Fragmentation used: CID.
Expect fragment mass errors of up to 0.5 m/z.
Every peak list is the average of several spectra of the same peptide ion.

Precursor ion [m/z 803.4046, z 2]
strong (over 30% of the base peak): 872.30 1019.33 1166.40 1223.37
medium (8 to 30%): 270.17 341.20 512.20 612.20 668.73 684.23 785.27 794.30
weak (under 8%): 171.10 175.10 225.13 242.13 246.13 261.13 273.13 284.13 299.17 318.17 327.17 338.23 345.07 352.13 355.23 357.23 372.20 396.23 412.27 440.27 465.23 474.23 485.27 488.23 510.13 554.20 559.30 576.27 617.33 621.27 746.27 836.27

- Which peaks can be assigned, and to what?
  175.10 is y1+; 242.13 is a3+; 246.13 is y2+; 270.17 is b3+; 355.23 is a4+; 412.27 is a5+; 440.27 is b5+; 510.13 is y9++; 512.20 is y4+; 559.30 is a6+; 612.20 is y11++; 668.73 is y12++; 684.23 is y6+; 785.27 is y7+; 794.30 is parent-H2O++; 872.30 is y8+; 1019.33 is y9+; 1166.40 is y10+; 1223.37 is y11+

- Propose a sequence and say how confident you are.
  LGVLGFFSTGDEHAR
Est. probability: 0.99

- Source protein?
  Acylcarnitine hydrolase (Ces2c, O70631), residues 181 to 195.

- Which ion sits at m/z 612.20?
  m/z: 612.20 | Ion: y11++ | Description: the last 11 residues (GFFSTGDEHAR), charge 2+